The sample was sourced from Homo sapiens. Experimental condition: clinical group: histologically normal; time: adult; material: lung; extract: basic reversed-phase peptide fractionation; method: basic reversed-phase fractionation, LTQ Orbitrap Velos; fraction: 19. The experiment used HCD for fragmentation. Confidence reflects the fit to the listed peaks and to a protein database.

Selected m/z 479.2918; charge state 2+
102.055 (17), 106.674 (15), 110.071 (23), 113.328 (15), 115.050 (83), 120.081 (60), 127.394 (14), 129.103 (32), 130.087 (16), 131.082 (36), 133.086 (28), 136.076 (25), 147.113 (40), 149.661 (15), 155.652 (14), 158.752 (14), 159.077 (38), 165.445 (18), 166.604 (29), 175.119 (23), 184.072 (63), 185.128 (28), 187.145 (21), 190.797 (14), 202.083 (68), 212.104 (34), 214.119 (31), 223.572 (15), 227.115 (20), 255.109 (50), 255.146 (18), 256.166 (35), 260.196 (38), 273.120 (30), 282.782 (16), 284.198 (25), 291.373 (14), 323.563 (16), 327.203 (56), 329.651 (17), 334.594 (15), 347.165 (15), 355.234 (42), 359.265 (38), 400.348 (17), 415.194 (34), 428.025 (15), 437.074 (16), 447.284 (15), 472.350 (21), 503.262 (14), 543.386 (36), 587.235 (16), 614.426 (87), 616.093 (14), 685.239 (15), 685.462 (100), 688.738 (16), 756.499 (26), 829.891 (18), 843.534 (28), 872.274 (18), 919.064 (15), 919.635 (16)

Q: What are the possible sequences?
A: [+43.0058]-ASAAAALVLK
Certainty: 99%

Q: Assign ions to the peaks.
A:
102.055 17 none
106.674 15 none
110.071 23 none
113.328 15 none
115.050 83 b1
120.081 60 none
127.394 14 none
129.103 32 y1-H2O
130.087 16 y1-NH3
131.082 36 internal SA-CO
133.086 28 none
136.076 25 none
147.113 40 y1
149.661 15 none
155.652 14 none
158.752 14 none
159.077 38 internal SA
165.445 18 none
166.604 29 none
175.119 23 none
184.072 63 b2-H2O
185.128 28 internal AL
187.145 21 none
190.797 14 none
202.083 68 b2
212.104 34 none
214.119 31 internal AAA
223.572 15 none
227.115 20 none
255.109 50 b3-H2O
255.146 18 none
256.166 35 internal AAL
260.196 38 y2
273.120 30 b3
282.782 16 none
284.198 25 internal ALV
291.373 14 none
323.563 16 none
327.203 56 internal AAAL
329.651 17 none
334.594 15 none
347.165 15 none
355.234 42 internal AALV
359.265 38 y3
400.348 17 none
415.194 34 b5
428.025 15 none
437.074 16 none
447.284 15 none
472.350 21 y4
503.262 14 none
543.386 36 y5
587.235 16 none
614.426 87 y6
616.093 14 none
685.239 15 none
685.462 100 y7
688.738 16 none
756.499 26 y8
829.891 18 none
843.534 28 y9
872.274 18 none
919.064 15 none
919.635 16 none

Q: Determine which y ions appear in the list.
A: y1, y2, y3, y4, y5, y6, y7, y8 and y9.